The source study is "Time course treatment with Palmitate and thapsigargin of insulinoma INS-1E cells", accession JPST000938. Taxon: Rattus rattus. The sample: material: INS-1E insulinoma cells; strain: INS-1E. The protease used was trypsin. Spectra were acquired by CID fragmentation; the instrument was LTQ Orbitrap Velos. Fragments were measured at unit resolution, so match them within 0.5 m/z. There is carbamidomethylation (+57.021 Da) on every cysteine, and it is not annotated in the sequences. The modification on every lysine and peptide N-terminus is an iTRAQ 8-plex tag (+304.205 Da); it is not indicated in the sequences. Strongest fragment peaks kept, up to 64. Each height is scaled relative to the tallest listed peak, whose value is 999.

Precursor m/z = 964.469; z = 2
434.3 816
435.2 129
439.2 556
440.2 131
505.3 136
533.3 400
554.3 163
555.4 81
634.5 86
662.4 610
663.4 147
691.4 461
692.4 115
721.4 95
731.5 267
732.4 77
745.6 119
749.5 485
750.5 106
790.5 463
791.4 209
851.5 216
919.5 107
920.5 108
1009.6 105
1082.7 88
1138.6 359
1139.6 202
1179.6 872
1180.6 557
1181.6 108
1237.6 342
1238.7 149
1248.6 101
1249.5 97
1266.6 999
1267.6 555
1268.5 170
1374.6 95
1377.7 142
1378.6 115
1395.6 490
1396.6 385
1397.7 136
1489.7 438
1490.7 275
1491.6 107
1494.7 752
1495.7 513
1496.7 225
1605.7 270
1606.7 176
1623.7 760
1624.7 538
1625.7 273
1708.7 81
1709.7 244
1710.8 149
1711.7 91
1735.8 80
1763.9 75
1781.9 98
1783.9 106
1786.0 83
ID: EVESPYEVHDYTR
Est. probability: 99%
Mods: only the fixed ones | Monoisotopic mass: 1926.9266 Da | Backbone bonds with an ion: 9 of 12 | Neutral mass: 1926.923 Da | Order taken from the database: P5-Y6, Y11-R13
Peaks accounted for:
434.3 816 b1
435.2 129 b1 isotope
439.2 556 y3
440.2 131 y3 isotope
505.3 136 a2
533.3 400 b2
554.3 163 y4
555.4 81 unknown
634.5 86 a3
662.4 610 b3
663.4 147 b3 isotope
691.4 461 y5
692.4 115 y5 isotope
721.4 95 a4
731.5 267 b4-H2O
732.4 77 unknown
745.6 119 b10++
749.5 485 b4
750.5 106 b4 isotope
790.5 463 y6
791.4 209 y6 isotope
851.5 216 unknown
919.5 107 y7
920.5 108 unknown
1009.6 105 b6
1082.7 88 unknown
1138.6 359 b7
1139.6 202 b7 isotope
1179.6 872 y9
1180.6 557 y9 isotope
1181.6 108 unknown
1237.6 342 b8
1238.7 149 b8 isotope
1248.6 101 y10-H2O
1249.5 97 unknown
1266.6 999 y10
1267.6 555 y10 isotope
1268.5 170 unknown
1374.6 95 b9
1377.7 142 y11-H2O
1378.6 115 unknown
1395.6 490 y11
1396.6 385 y11 isotope
1397.7 136 unknown
1489.7 438 b10
1490.7 275 b10 isotope
1491.6 107 unknown
1494.7 752 y12
1495.7 513 y12 isotope
1496.7 225 unknown
1605.7 270 unknown
1606.7 176 unknown
1623.7 760 unknown
1624.7 538 unknown
1625.7 273 unknown
1708.7 81 unknown
1709.7 244 unknown
1710.8 149 unknown
1711.7 91 unknown
1735.8 80 b12-H2O
1763.9 75 unknown
1781.9 98 unknown
1783.9 106 unknown
1786.0 83 unknown